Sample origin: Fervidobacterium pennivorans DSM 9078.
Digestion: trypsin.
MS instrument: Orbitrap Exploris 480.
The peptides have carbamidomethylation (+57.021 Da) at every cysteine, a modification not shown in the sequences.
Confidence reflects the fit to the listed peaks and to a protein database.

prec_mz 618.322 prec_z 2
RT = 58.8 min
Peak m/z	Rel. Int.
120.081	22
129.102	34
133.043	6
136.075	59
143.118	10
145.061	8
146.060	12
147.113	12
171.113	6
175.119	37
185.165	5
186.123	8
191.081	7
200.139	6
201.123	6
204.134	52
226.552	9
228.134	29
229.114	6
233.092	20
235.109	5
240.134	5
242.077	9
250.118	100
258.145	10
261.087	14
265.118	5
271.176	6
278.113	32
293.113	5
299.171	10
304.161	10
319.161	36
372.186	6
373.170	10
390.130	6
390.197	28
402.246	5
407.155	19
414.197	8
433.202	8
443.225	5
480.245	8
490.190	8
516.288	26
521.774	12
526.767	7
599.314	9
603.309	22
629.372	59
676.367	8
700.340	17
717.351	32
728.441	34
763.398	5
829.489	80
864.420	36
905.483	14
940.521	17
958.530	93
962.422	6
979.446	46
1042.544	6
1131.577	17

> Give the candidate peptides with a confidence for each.
NYETVLNNIR
How sure: 0.99

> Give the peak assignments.
250.118,a2+
958.530,y8+
829.489,y7+
136.075,immonium Y
629.372,y5+
175.119,y1+
728.441,y6+
278.113,b2+
228.134,int LN
516.288,y4+
407.155,b3+
940.521,y8-H2O+
261.087,b2-NH3+
490.190,b4-H2O+
201.123,int TV
200.139,int LN-CO
390.130,b3-NH3+
271.176,y2-NH3+
265.118,int YE-CO
402.246,y3+
293.113,int YE

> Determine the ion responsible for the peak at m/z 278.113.
The peak at m/z 278.113 is the ion b2+, which here means the first 2 residues (NY), charge 1+.

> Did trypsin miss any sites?
Zero.